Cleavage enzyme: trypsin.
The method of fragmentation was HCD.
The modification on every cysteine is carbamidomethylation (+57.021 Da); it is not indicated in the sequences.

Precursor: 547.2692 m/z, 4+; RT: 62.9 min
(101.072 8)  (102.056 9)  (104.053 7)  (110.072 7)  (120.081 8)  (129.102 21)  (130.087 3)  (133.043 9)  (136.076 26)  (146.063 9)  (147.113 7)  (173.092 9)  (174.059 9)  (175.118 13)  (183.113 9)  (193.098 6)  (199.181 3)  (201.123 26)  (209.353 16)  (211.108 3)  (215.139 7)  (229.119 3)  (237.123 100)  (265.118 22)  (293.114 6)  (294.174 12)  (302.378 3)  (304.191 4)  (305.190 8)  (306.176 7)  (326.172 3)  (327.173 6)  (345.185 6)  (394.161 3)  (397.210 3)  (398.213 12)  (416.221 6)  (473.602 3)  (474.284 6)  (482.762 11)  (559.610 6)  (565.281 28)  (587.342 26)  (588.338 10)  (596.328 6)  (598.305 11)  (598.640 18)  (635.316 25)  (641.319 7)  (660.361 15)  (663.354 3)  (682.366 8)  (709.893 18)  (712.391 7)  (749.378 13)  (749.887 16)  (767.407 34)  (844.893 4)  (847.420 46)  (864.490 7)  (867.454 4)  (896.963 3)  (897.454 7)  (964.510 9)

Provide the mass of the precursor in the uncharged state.
2185.048 Da, found by subtracting 1.00728 from the m/z and multiplying the difference by 4.

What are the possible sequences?
TYEVCDVQRAPGQAHWLR
Conf.: firm, 99%
Alternative assignments: none close

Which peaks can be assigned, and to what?
101.072 is Q immonium, 102.056 is E immonium, 110.072 is H immonium, 133.043 is C(cam) immonium, 136.076 is Y immonium, 175.118 is y1, 201.123 is internal EV-CO, 211.108 is internal EV-H2O, 229.119 is internal EV, 237.123 is a2, 265.118 is b2, 293.114 is internal YE, 306.176 is y4++, 394.161 is b3, 397.210 is y6-NH3++, 473.602 is y12+++, 474.284 is y3, 482.762 is y8++, 565.281 is y14+++, 596.328 is y10++, 598.305 is y15+++, 598.640 is y15+++ isotope, 641.319 is y16+++, 660.361 is y11++, 709.893 is y12++, 767.407 is y13++, 847.420 is y14++, 867.454 is y7, 896.963 is y15++, 964.510 is y8